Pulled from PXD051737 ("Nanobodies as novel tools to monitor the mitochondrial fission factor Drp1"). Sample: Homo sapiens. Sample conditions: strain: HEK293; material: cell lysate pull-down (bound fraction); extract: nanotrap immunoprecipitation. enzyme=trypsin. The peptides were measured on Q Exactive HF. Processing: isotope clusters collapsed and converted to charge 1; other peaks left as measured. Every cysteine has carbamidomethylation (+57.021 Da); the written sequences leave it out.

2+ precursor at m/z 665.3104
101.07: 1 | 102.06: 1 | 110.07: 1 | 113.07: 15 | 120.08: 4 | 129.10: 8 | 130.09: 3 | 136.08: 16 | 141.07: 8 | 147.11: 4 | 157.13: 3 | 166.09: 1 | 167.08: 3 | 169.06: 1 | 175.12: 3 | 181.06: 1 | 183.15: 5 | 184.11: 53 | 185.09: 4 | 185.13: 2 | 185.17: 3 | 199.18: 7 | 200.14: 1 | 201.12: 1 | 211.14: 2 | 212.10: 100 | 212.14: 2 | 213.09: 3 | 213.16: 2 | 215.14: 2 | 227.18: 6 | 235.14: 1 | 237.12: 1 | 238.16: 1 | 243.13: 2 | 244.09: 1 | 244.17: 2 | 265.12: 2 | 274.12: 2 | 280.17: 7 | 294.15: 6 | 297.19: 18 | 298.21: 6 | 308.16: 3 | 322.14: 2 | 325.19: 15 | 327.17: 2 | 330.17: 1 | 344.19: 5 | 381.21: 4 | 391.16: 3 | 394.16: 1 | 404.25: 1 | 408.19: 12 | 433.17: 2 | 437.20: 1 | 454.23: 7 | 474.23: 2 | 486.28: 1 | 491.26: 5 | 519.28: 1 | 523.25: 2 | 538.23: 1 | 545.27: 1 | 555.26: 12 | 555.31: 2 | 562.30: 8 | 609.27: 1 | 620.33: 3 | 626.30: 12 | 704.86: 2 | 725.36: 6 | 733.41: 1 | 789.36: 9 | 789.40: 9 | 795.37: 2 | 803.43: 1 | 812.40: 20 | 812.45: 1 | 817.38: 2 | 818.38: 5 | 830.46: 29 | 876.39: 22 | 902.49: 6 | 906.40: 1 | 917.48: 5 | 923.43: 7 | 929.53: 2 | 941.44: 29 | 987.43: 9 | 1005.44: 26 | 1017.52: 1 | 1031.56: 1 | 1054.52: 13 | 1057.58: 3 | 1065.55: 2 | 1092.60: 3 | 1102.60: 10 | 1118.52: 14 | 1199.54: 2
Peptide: (+26.02)-NALESYAFNM(+15.99)K (prob. 85%); anything else (prob. 15%)
Modifications: an acetaldehyde adduct on the N-terminus and oxidation on M10; Bonds covered: 10 of 10; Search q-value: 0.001; Order not shown by the fragments: none
Fragment assignments: {"imm. E": 102.06, "a1": 113.07, "imm. F": 120.08, "y1-H2O": 129.10, "y1-NH3": 130.09, "imm. Y": 136.08, "b1": 141.07, "y1": 147.11, "internal-AL-CO": 157.13, "a2": 184.11, "internal-AL": 185.13, "b2": 212.10, "internal-LE-CO": 215.14, "internal-LE": 243.13, "y2": 294.15, "a3": 297.19, "b3-NH3": 308.16, "internal-SYA": 322.14, "b3": 325.19, "internal-LES": 330.17, "y3-CH4SO": 344.19, "y3-NH3": 391.16, "y3": 408.19, "b4-NH3": 437.20, "b4": 454.23, "y4-CH4SO": 491.26, "b5-H2O": 523.25, "y4-NH3": 538.23, "y4": 555.26, "y5-CH4SO": 562.30, "y5-NH3": 609.27, "y5": 626.30, "y6-CH4SO": 725.36, "y6": 789.36, "y7-CH4SO": 812.40, "y7": 876.39, "y8-CH4SO": 941.44, "y8-H2O": 987.43, "y8": 1005.44, "y9-CH4SO": 1054.52, "y9": 1118.52}